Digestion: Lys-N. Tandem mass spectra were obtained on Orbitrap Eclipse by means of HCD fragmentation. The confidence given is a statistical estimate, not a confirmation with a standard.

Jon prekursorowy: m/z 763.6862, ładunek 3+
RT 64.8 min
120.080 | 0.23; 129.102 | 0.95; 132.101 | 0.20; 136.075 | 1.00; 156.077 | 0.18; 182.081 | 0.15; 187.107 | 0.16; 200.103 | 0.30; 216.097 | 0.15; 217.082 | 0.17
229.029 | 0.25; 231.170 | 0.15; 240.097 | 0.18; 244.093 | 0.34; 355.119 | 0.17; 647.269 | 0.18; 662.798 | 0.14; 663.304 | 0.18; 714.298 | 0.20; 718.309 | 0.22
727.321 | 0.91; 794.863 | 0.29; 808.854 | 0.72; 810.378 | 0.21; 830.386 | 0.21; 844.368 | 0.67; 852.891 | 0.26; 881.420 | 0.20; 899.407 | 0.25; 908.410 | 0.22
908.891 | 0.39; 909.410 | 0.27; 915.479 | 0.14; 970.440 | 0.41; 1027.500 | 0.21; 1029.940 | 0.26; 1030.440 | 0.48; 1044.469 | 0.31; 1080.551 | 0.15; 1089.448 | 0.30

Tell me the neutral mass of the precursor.
Neutral mass = 3 × (m/z − 1.00728) = 2288.037 Da.

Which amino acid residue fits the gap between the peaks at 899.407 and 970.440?
A gap of 71.033 fits alanine (A), residue mass 71.037.

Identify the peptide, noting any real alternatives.
KFC[Carbamidomethyl]DYGKAPGAEEYAQQDVL, 0.99

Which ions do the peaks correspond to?
120.080: immonium F
132.101: y1+
136.075: immonium Y
200.103: int. AQ
216.097: int. QD-CO
231.170: y2+
244.093: int. QD
647.269: int. PGAEEY
662.798: b12++
663.304: b12++ isotope
714.298: b5+
718.309: b13-H2O++
727.321: b13++
808.854: b14++
844.368: b15++
899.407: b7+
908.410: b16++
970.440: b8+
1029.940: b18++
1030.440: b18++ isotope

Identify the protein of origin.
2',3'-cyclic-nucleotide 3'-phosphodiesterase (CNP, P09543), residues 255 to 274.

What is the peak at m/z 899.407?
mz=899.407; ion=b7+; description=the first 7 residues (KFCDYGK), charge 1+

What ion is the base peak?
The peak at m/z 136.075 belongs to immonium Y, i.e. the immonium ion of tyrosine.

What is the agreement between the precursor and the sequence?
Calculated m/z: 763.6879; error: -2.3 ppm.